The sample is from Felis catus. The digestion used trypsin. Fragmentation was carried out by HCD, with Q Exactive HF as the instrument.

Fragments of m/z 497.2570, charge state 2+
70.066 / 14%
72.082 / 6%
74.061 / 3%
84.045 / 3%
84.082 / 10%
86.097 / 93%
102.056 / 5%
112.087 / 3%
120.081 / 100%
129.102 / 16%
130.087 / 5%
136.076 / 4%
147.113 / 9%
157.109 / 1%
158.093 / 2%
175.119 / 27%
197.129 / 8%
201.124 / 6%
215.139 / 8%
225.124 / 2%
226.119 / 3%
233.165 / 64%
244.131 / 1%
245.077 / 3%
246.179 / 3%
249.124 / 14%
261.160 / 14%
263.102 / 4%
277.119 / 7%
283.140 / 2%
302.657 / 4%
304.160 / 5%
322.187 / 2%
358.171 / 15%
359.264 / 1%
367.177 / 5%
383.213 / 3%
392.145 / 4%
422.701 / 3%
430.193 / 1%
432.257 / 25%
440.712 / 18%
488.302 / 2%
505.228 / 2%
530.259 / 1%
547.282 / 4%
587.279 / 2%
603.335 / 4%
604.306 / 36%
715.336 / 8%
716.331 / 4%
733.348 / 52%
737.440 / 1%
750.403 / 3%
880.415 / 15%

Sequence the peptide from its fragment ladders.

The precursor has m/z 497.2570 and charge 2+, which gives a neutral mass of 992.499 Da.

From a start of water plus a proton (19.018), the y ions read from the C-terminal end:
y1 175.119: +156.101 = R
y2 304.160: +129.041 = E
y3 432.257: +128.097 = K
y4 547.282: +115.025 = D
y5 604.306: +57.024 = G
y6 733.348: +129.042 = E
y7 880.415: +147.067 = F
Between the last y ion and the whole peptide (MH+): 113.09 = L/I

The matched peptide reads LFEGDKER and has a calculated mass of 992.493 Da. These steps cannot tell L from I.

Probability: 99%
Peaks accounted for: 84.045 (imm. E-H2O), 84.082 (imm. K-NH3), 86.097 (imm. L/I), 102.056 (imm. E), 112.087 (imm. R-NH3), 120.081 (imm. F), 157.109 (y1-H2O), 158.093 (y1-NH3), 175.119 (y1), 233.165 (a2), 244.131 (internal-DK), 249.124 (internal-FE-CO), 261.160 (b2), 277.119 (internal-FE), 302.657 (y5++), 304.160 (y2), 358.171 (y6-H2O++), 367.177 (y6++), 430.193 (internal-EGDK), 432.257 (y3), 440.712 (y7++), 530.259 (y4-NH3), 547.282 (y4), 587.279 (y5-NH3), 604.306 (y5), 715.336 (y6-H2O), 733.348 (y6), 880.415 (y7)